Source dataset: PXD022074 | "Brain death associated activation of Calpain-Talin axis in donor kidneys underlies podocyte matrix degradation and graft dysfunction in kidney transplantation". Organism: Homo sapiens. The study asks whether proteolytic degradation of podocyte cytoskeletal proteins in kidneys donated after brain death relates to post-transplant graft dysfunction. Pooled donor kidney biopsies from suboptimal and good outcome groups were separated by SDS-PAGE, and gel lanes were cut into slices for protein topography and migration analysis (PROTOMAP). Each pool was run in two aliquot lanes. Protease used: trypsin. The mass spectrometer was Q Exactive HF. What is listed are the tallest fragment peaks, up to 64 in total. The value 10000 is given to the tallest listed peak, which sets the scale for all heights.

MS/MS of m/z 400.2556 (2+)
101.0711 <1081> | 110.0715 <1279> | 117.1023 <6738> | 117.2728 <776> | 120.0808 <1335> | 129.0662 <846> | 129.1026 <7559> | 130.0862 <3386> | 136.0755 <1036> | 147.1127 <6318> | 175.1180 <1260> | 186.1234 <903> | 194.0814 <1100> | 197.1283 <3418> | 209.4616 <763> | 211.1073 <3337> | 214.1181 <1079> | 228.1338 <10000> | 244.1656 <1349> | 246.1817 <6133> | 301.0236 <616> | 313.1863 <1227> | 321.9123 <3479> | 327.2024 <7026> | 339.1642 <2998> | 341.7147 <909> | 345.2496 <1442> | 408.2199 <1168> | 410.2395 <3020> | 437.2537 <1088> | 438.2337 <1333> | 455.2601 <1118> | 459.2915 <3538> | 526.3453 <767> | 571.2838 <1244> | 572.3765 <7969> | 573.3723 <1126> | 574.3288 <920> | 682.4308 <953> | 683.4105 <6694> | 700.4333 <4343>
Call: VQINVVK (0.99)
Elemental formula: C36H66N10O10
Calculated mass: 798.4963 Da
Intensity explained: 67%
Backbone bonds with an ion: 6 of 6
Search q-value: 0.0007
Species: Homo sapiens
Precursor neutral mass: 798.497 Da
Residues whose order the peaks leave open: none
Marked peaks: 147.1127 is y1; 246.1817 is y2; 345.2496 is y3; 459.2915 is y4; 572.3765 is y5; 700.4333 is y6; 228.1338 is b2; 455.2601 is b4; 129.1026 is y1-18; 130.0862 is y1-17; 683.4105 is y6-17; 211.1073 is b2-17; 437.2537 is b4-18; 438.2337 is b4-17; 186.1234 is int NV-28; 214.1181 is int NV; 313.1863 is int NVV; 327.2024 is int INV; 101.0711 is imm. Q